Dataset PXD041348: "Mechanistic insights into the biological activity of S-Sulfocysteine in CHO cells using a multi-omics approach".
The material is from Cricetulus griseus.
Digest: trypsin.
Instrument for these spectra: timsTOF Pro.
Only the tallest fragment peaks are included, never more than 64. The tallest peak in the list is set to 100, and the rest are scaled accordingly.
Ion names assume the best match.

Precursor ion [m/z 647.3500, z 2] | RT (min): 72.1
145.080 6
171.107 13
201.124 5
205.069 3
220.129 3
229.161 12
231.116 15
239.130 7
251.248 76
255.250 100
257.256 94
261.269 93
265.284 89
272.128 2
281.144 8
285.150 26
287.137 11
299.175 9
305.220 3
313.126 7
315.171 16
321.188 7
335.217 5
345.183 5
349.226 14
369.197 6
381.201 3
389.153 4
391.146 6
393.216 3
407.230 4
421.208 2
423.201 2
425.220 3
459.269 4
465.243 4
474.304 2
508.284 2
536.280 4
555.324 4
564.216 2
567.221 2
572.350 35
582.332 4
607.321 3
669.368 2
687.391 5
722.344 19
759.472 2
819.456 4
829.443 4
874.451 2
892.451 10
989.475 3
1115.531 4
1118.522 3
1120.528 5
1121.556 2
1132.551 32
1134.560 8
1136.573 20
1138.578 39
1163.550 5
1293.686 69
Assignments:
459.27 → y4
465.24 → b1
508.28 → a2
536.28 → b2
555.32 → y5-NH3
572.35 → y5
607.32 → b3
669.37 → y6-H2O
722.34 → b4
829.44 → y8
892.45 → b6
1293.69 → prec
Call: (tmtpro)-C(cam)AADLGLNR
Conf.: 0.90
Other candidates: none found
Chemical formula: C47[13C]7H93N15[15N]2O17S
Calculated monoisotopic mass: 1292.6832 Da
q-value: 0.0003
Observed mass: 1292.685 Da
Stretches of unproven order: L7-R9